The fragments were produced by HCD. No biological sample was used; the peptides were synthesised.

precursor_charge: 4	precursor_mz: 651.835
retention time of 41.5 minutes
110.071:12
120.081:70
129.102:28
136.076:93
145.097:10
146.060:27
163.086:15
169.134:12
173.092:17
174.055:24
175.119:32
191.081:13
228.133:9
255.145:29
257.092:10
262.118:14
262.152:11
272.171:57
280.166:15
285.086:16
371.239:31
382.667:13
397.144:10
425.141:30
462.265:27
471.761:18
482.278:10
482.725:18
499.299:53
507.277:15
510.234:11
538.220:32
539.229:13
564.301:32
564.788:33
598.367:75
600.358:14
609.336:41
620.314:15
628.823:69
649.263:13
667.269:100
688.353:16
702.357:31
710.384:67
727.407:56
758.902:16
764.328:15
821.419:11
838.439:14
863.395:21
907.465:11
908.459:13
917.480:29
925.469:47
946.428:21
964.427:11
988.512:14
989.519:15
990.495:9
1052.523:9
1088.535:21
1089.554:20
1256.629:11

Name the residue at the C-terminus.
R = arginine.

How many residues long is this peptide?
Residue count: 23.

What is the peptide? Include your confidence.
KPPSPHLNAANEFLYSQTFSLSR [confident]

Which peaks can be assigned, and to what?
110.071,imm(H)
120.081,imm(F)
136.076,imm(Y)
175.119,y1
228.133,internal LN
262.152,y2
462.265,y4
471.761,b9^2
507.277,b10^2
564.301,b11^2
609.336,y5
620.314,b12-17^2
628.823,b12^2
702.357,b13^2
710.384,y6
758.902,b14^2
821.419,y7-17
838.439,y7
907.465,y8-18
908.459,y8-17
925.469,y8
1088.535,y9
1256.629,b12

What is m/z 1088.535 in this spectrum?
m/z 1088.535 is assigned as y9, that is, the last 9 residues (YSQTFSLSR), charge 1+.

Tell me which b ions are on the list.
b9, b10, b11, b12, b13 and b14.

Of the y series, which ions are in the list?
y1, y2, y4, y5, y6, y7, y8 and y9.